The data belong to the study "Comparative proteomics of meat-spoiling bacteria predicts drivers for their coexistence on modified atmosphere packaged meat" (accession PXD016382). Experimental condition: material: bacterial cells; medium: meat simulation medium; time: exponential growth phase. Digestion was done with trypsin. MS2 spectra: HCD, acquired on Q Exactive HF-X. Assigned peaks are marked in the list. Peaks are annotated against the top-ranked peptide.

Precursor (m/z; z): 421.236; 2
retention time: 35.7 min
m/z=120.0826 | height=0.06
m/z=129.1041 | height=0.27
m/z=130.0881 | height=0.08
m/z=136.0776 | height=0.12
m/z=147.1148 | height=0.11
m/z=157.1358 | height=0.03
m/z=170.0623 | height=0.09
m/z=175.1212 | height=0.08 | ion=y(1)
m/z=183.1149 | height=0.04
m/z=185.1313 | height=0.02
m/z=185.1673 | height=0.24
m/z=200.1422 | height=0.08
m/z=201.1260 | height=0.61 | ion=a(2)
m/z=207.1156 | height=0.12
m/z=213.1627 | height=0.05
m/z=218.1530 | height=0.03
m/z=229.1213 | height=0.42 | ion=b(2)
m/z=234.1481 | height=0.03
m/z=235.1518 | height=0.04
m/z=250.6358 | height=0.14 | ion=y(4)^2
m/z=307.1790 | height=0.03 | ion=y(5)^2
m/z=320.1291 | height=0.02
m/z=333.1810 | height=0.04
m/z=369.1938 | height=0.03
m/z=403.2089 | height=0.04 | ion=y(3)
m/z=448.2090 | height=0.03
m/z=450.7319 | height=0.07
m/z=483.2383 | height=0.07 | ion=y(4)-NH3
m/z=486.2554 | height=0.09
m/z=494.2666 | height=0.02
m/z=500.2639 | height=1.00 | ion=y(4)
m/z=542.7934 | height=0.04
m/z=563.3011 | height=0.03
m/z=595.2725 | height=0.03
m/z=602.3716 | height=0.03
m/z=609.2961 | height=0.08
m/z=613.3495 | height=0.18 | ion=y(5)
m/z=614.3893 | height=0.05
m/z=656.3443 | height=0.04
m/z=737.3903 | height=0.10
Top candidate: DLLPNNR
Conf.: probable, 95%
Molecular formula: C35H60N12O12 | Calculated mass: 840.4454 Da | Intensity explained: 55% | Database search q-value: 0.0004 | Precursor neutral mass: 840.457 Da